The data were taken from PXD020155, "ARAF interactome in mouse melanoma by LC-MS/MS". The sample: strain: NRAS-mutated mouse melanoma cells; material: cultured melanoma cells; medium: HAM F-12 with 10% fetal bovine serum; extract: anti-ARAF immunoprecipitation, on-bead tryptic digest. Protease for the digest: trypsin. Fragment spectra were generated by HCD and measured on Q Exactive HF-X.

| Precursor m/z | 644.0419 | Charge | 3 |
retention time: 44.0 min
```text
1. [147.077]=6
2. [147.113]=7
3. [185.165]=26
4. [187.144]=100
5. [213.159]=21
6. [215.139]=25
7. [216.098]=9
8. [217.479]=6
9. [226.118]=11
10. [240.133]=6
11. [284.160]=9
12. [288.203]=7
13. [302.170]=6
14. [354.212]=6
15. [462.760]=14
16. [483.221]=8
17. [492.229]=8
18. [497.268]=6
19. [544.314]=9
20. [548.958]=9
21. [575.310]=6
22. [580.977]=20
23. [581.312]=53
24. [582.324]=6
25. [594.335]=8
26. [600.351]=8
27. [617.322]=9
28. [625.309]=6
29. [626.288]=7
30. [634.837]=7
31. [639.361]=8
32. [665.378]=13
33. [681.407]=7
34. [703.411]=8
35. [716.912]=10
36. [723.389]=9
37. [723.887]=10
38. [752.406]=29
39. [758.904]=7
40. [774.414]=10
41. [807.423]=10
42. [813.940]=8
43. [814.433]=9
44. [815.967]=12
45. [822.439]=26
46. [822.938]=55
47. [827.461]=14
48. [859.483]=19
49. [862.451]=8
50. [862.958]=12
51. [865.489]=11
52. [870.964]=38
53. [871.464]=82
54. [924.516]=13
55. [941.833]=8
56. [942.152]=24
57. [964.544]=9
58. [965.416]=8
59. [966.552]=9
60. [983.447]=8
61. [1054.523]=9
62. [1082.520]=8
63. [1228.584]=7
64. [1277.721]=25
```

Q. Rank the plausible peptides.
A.
- VLSPQKPTITLSAYQRK | almost certain, 99%

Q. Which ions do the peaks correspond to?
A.
- y1 +K, 147.11
- y4 +YQR, 594.34
- y5 +A, 665.38
- y6 +S, 752.41
- y7 +L, 865.49
- y11, 1277.72
- y11++, 639.36
- y12++ +K, 703.41
- y14++ +PQ, 815.97
- y14+++, 544.31
- y15++ +S, 859.48
- b2 +VL, 213.16
- y10-NH3++, 582.32
- a2, 185.17
- internal TLS-H2O, 284.16
- internal TLS, 302.17
- internal PQK, 354.21